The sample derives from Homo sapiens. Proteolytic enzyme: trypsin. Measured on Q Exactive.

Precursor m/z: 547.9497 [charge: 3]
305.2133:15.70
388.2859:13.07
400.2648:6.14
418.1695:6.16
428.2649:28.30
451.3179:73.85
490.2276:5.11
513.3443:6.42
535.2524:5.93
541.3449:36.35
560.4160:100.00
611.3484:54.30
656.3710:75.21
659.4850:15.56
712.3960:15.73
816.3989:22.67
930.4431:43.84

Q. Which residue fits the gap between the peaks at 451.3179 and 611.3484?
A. With a residue mass of 160.0306, cysteine (C) with carbamidomethylation matches the gap of 160.0305.

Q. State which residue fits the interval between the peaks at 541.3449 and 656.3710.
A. With a residue mass of 115.0269, aspartate (D) matches the gap of 115.0261.

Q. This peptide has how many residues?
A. Length: 11 residues.

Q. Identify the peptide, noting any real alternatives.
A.
  RGTILDC[Carbamidomethyl]NTC[Carbamidomethyl]K[TMTpro] (99%)

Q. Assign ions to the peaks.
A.
| m/z | ion |
|---|---|
| 656.3710 | b6 |
| 451.3179 | y1 |
| 611.3484 | y2 |
| 930.4431 | b8 |
| 541.3449 | b5 |
| 428.2649 | b4 |
| 816.3989 | b7 |
| 712.3960 | y3 |
| 305.2133 | cleaved tag |
| 400.2648 | a4 |

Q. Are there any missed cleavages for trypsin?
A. Yes: after R1 (1 in all).

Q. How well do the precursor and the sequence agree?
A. Taking 547.9506 as the calculated m/z, the error equals -1.6 ppm.

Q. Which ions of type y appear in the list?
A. y1, y2 and y3.